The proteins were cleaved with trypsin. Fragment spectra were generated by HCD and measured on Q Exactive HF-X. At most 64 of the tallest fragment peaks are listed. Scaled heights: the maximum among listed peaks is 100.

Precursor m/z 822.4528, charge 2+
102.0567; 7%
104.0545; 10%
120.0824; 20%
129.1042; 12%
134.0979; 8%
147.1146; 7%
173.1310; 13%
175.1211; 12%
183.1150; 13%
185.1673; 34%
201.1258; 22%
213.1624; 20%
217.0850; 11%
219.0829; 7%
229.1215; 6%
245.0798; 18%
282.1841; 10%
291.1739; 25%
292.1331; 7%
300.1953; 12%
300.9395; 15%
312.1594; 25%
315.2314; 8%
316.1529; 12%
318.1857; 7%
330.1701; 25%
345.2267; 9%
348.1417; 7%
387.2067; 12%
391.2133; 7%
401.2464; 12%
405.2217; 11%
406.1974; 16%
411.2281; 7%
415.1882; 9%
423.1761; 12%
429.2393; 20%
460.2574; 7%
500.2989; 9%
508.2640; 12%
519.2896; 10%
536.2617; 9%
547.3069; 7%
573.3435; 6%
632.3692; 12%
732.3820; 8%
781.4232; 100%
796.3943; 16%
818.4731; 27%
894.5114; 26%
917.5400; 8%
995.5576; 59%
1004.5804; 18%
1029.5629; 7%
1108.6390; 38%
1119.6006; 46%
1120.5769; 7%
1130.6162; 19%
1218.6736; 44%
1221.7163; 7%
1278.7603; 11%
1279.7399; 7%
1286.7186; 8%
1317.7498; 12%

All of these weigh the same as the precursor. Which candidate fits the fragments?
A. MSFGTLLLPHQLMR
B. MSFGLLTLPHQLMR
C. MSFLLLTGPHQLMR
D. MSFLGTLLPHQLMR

The answer is MSFGLLTLPHQLMR, option B. In terms of matched b and y ions, the counts are 8 for A, 11 for B, 5 for C and 8 for D.

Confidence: 99%
Identified fragments:
- imm. M, 104.0545
- imm. F, 120.0824
- y1, 175.1211
- b2, 219.0829
- internal SFG, 292.1331
- internal FGL, 318.1857
- b3-H2O, 348.1417
- b4, 423.1761
- a5, 508.2640
- b5, 536.2617
- y4, 547.3069
- b7-H2O, 732.3820
- y6, 781.4232
- y7, 894.5114
- y8, 995.5576
- y9, 1108.6390
- y10, 1221.7163
- y11, 1278.7603